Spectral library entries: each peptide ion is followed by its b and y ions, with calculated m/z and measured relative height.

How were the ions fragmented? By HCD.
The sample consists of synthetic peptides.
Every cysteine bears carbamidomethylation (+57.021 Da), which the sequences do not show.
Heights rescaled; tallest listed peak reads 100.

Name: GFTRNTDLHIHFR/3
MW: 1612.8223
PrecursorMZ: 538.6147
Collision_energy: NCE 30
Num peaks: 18
175.119 14 y1
205.097 2 b2
230.127 3 y3²⁺
286.669 3 y4²⁺
322.187 9 y2
355.198 42 y5²⁺
411.740 75 y6²⁺
459.246 58 y3
521.757 36 b9²⁺
572.330 74 y4
578.299 8 b10²⁺
646.828 7 b11²⁺
705.373 8 y11²⁺
709.389 15 y5
720.363 2 b12²⁺
792.363 100 b7
905.448 48 b8
1042.506 7 b9

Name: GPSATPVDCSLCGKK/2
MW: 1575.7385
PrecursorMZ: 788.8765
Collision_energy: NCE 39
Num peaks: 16
147.113 100 y1
155.081 52 b2
242.114 41 b3
275.208 7 y2
313.151 10 b4
332.229 16 y3
414.198 11 b5
492.260 48 y4
511.251 5 b6
582.281 5 y10²⁺
605.344 16 y5
692.376 21 y6
852.407 29 y7
967.434 32 y8
1066.502 10 y9
1163.555 53 y10

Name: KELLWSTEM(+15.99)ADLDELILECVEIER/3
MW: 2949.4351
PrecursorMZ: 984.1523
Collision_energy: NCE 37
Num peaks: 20
175.119 41 y1
258.145 11 b2
304.162 19 y2
371.229 11 b3
417.246 28 y3
484.313 25 b4
546.288 23 y4
645.357 21 y5
660.811 7 b11²⁺
670.392 37 b5
805.387 53 y6
858.472 10 b7
934.430 79 y7
987.515 10 b8
1047.514 100 y8
1134.550 6 b9
1160.598 46 y9
1205.587 6 b10
1273.682 10 y10
1320.614 12 b11

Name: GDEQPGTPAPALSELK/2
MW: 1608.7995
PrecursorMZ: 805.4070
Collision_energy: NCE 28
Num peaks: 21
147.113 6 y1
173.056 2 b2
260.197 3 y2
302.098 4 b3
389.239 2 y3
430.157 10 b4
463.271 3 y9²⁺
476.271 9 y4
527.210 2 b5
584.231 3 b6
590.832 31 y12²⁺
685.279 18 b7
757.445 25 y7
828.483 3 y8
853.369 3 b9
925.535 100 y9
1026.583 6 y10
1083.604 8 y11
1134.543 2 b12
1180.657 46 y12
1350.617 3 b14

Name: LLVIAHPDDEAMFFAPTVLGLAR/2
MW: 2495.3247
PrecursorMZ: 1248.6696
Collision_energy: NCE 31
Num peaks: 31
175.119 10 y1
227.175 40 b2
246.156 4 y2
326.244 57 b3
416.262 12 y4
439.328 20 b4
510.365 37 b5
529.346 5 y5
647.424 100 b6
826.515 35 y8
859.504 8 b8
897.552 23 y9
925.461 7 y17²⁺
974.531 11 b9
993.991 44 y18²⁺
1029.509 15 y19²⁺
1044.620 16 y10
1086.051 16 y20²⁺
1103.573 7 b10
1135.586 8 y21²⁺
1174.610 9 b11
1191.688 18 y11
1305.651 7 b12
1322.729 10 y12
1393.766 17 y13
1452.719 5 b13
1522.809 13 y14
1637.836 10 y15
1670.825 13 b15
1752.863 10 y16
1849.915 88 y17

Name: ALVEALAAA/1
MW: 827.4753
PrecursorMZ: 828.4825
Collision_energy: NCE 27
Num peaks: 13
161.092 2 y2
185.128 9 b2
232.129 3 y3
284.197 12 b3
345.213 3 y4
413.239 30 b4
416.250 4 y5
484.277 100 b5
545.293 3 y6
597.361 84 b6
644.361 1 y7
668.398 88 b7
739.435 35 b8

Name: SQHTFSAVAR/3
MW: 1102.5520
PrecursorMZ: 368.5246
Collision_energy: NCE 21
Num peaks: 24
173.116 13 y3²⁺
175.119 9 y1
208.634 7 y4²⁺
216.098 4 b2
227.606 1 b4²⁺
246.156 64 y2
252.150 9 y5²⁺
301.140 5 b5²⁺
325.685 1 y6²⁺
344.656 10 b6²⁺
345.224 100 y3
353.157 7 b3
380.175 4 b7²⁺
416.262 68 y4
429.709 1 b8²⁺
444.738 9 y8²⁺
454.204 13 b4
503.294 62 y5
508.767 2 y9²⁺
601.273 9 b5
650.362 3 y6
688.305 12 b6
751.410 2 y7
759.342 12 b7

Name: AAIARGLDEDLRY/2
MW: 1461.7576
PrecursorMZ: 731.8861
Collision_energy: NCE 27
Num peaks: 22
143.081 1 b2
182.081 1 y1
256.166 3 b3
327.203 1 b4
338.182 2 y2
451.266 100 y3
483.304 4 b5
540.325 1 b6
566.293 3 y4
568.788 1 y9²⁺
604.307 1 y10²⁺
641.349 11 b12²⁺
653.409 1 b7
660.849 1 y11²⁺
695.336 16 y5
768.436 19 b8
810.363 1 y6
897.479 2 b9
923.447 1 y7
980.468 5 y8
1012.506 49 b10
1125.590 1 b11